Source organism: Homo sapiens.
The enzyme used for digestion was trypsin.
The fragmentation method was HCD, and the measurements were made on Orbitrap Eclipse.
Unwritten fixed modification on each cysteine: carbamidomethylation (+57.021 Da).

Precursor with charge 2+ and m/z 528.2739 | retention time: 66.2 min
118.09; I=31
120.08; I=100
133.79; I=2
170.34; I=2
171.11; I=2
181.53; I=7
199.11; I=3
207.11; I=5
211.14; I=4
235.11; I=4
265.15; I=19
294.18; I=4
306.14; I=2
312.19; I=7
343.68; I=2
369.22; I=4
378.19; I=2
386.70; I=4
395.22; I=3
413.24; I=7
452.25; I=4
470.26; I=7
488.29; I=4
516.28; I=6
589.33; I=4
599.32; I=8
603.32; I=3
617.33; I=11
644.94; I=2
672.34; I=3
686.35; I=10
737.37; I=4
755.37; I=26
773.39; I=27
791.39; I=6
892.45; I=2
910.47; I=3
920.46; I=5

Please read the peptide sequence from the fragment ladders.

The precursor at m/z 528.2739 with charge 2+ has a neutral mass of 1054.533 Da.

Stepping through the b ions from the N-terminus, beginning from a proton (1.007):
b2 199.11: +198.10 = a gap that fits P + T (order open)
b3 312.19: +113.08 = L/I
b4 413.24: +101.05 = T
b5 470.26: +57.02 = G
b6 617.33: +147.07 = F
b8 791.39: +174.06 = a mass that would fit S + S
Gap from the last b ion to MH+ - H2O: 246.14 = a gap that fits F + V (order open)

So far the sequence reads {198.10}LTGF{174.06}{246.14}, with masses in place of the unread parts. Any L could be I.

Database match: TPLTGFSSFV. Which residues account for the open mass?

- TP: calculated 198.100, observed 198.10
- SS: calculated 174.064, observed 174.06
- FV: calculated 246.137, observed 246.14
The peptide's calculated mass is 1054.534 Da.

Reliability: very strong, 99%
Marked peaks: y1 = 118.09 | F immonium = 120.08 | a2 = 171.11 | b2 = 199.11 | internal FS-CO = 207.11 | internal PL = 211.14 | internal FS = 235.11 | y2 = 265.15 | b3-H2O = 294.18 | internal TGF = 306.14 | b3 = 312.19 | internal PLTG = 369.22 | b4-H2O = 395.22 | b4 = 413.24 | b5-H2O = 452.25 | b5 = 470.26 | internal PLTGF = 516.28 | b6-H2O = 599.32 | b6 = 617.33 | b7-H2O = 686.35 | b8-H2O = 773.39 | b8 = 791.39 | b9-H2O = 920.46